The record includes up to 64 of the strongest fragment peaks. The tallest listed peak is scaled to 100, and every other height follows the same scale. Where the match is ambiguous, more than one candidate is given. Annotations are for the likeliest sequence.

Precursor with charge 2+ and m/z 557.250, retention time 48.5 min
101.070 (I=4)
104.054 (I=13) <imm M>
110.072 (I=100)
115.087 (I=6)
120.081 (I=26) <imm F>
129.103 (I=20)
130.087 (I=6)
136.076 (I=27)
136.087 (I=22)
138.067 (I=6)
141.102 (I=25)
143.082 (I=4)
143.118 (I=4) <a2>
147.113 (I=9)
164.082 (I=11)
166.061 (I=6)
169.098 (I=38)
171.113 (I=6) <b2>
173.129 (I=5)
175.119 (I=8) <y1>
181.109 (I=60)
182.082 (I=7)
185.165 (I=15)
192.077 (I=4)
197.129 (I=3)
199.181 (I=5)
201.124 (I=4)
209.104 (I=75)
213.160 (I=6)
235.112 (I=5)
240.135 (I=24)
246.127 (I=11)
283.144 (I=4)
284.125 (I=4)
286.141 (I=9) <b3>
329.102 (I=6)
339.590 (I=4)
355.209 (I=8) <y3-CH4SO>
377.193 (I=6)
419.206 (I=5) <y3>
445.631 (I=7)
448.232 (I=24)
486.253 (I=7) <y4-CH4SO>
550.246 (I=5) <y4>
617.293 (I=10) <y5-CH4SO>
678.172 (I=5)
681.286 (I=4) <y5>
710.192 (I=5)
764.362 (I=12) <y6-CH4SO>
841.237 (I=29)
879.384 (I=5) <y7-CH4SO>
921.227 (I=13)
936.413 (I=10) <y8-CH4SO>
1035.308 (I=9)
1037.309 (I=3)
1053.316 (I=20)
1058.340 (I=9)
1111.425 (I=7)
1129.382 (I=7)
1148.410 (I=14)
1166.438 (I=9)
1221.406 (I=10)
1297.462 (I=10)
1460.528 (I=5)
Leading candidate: LGDFMMPM(+15.99)R [0.85]
Elemental formula: C47H76N12O13S3
Monoisotopic mass: 1112.4817 Da
Cleavages seen: 6 of 8
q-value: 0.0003
Source protein: Glutamate--tRNA ligase (gltX, A0AA87NMK8)
Protein positions: 462-470

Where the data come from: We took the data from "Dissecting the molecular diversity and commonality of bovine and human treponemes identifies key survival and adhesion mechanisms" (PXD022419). Conditions of this sample: material: cell pellet. The protease used was trypsin. Measured on Q Exactive.